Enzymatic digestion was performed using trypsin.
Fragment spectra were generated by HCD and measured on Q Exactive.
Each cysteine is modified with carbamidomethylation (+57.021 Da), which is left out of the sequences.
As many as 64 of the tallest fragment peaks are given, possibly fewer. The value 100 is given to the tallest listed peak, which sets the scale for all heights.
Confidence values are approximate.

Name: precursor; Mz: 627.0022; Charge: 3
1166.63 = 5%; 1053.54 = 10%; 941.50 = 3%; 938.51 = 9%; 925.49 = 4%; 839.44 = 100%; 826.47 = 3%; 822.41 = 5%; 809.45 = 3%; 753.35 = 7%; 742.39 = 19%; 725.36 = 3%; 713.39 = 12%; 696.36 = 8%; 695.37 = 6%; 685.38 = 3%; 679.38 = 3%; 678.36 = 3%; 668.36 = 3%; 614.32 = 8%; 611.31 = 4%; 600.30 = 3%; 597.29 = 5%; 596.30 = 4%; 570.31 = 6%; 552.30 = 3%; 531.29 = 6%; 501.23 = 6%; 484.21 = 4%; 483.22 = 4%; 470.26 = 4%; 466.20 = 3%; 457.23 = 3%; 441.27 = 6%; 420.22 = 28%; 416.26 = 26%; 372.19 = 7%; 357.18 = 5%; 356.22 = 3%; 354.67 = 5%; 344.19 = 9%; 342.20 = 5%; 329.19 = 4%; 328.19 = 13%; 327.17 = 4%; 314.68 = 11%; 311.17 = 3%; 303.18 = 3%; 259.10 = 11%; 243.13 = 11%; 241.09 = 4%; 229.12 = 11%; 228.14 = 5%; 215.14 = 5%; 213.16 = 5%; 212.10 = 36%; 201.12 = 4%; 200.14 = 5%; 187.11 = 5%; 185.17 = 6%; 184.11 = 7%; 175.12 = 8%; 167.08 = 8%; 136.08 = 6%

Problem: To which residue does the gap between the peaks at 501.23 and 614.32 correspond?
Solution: Taking the difference yields 113.09, in agreement with leucine or isoleucine (L/I), residue mass 113.08.

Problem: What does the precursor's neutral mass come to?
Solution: 1877.985 Da, where the mass equals 3 times (m/z − 1.00728).

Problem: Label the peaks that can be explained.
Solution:
839.44	y7
212.10	int PN
420.22	y7²⁺
416.26	y3
742.39	y6
328.19	int VLD
713.39	b7
243.13	int IE
229.12	int LD
259.10	b3
314.68	y5²⁺
1053.54	y9
938.51	y8
344.19	a4
696.36	b7-NH3
175.12	y1
614.32	b6
184.11	int PN-CO
372.19	b4
695.37	b7-H2O
531.29	y4
501.23	b5
441.27	int LVLD
185.17	int LV-CO
213.16	int LV
597.29	b6-NH3
1166.63	y10
357.18	int NIE
342.20	int ELV
215.14	int IE-CO
200.14	int NI-CO
228.14	int NI
822.41	y7-NH3
483.22	b5-H2O
611.31	y5-NH3
241.09	b3-H2O
596.30	b6-H2O
484.21	b5-NH3
470.26	int NIEL
201.12	int LD-CO
826.47	b8
303.18	y2
356.22	int IEL
941.50	b9
725.36	y6-NH3
809.45	b8-NH3
311.17	int VPN

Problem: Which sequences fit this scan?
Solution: GSNIELVLDVPNPDLQR [0.99]